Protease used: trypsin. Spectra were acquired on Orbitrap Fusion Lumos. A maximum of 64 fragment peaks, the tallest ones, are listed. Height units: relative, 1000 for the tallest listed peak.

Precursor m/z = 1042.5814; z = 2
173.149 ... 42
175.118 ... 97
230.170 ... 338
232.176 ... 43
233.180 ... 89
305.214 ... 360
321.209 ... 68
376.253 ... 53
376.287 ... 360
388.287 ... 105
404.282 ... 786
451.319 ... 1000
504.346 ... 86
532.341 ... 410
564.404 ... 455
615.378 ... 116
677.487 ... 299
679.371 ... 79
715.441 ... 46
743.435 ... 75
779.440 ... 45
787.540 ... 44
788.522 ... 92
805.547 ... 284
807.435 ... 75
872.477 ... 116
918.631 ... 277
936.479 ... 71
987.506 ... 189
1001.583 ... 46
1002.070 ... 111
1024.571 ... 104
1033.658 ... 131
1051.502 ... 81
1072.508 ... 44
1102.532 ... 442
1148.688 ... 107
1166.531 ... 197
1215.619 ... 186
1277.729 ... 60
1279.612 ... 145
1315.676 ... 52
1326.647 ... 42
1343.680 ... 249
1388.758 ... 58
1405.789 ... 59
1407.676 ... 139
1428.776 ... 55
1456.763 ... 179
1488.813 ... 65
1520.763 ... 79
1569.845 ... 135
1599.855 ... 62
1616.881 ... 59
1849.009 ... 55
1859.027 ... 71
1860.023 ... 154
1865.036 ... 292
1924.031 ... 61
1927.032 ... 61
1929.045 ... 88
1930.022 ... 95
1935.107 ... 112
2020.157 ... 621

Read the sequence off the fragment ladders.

Taking the precursor at m/z 1042.5814 with its charge of 2+, we get a neutral mass of 2083.148 Da.

y ladder as read from the C-terminus, with water plus a proton (19.018) as the base:
y1 451.319: +432.301 = K(+304.21)
y2 564.404: +113.085 = L/I
y3 677.487: +113.083 = L/I
y4 805.547: +128.060 = Q
y5 918.631: +113.084 = L/I
y6 1033.658: +115.027 = D
y7 1148.688: +115.030 = D
y8 1277.729: +129.041 = E
y9 1405.789: +128.060 = Q
The last y ion falls 678.37 short of MH+, which corresponds to an unresolved gap

b ions, from the N-terminus, starting at a proton (1.007):
b1 404.282: +403.275 = V with the terminal +304.21
b2 532.341: +128.059 = Q
b3 679.371: +147.030 = M(+15.99)
b4 807.435: +128.064 = Q
b5 936.479: +129.044 = E
b6 1051.502: +115.023 = D
b7 1166.531: +115.029 = D
b8 1279.612: +113.081 = L/I
b9 1407.676: +128.064 = Q
b10 1520.763: +113.087 = L/I
Taking water and the last b ion from MH+ leaves 545.38 = a gap that fits K(+304.21) + L/I (order open)

Peptide match (tmtpro)-VQM(ox)QEDDIQLLK(tmtpro); calc. mass 2083.148 Da. The masses do not tell L from I, so that choice is not read from the ladders.

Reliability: firm, 99%
Assigned peaks: 451.319 is y1 | 404.282 is b1 | 564.404 is y2 | 1102.532 is b7-64 | 532.341 is b2 | 376.287 is a1 | 305.214 is cleaved tag | 677.487 is y3 | 805.547 is y4 | 918.631 is y5 | 1343.680 is b9-64 | 1166.531 is b7 | 987.506 is b6-64 | 1215.619 is b8-64 | 1456.763 is b10-64 | 1279.612 is b8 | 1407.676 is b9 | 1569.845 is b11-64 | 1033.658 is y6 | 872.477 is b5-64 | 615.378 is b3-64 | 1148.688 is y7 | 788.522 is y4-17 | 504.346 is a2 | 1051.502 is b6 | 1520.763 is b10 | 679.371 is b3 | 743.435 is b4-64 | 807.435 is b4 | 936.479 is b5 | 1488.813 is y10-64 | 1277.729 is y8 | 1616.881 is y11-64 | 1405.789 is y9 | 1388.758 is y9-17 | 779.440 is a4 | 787.540 is y4-18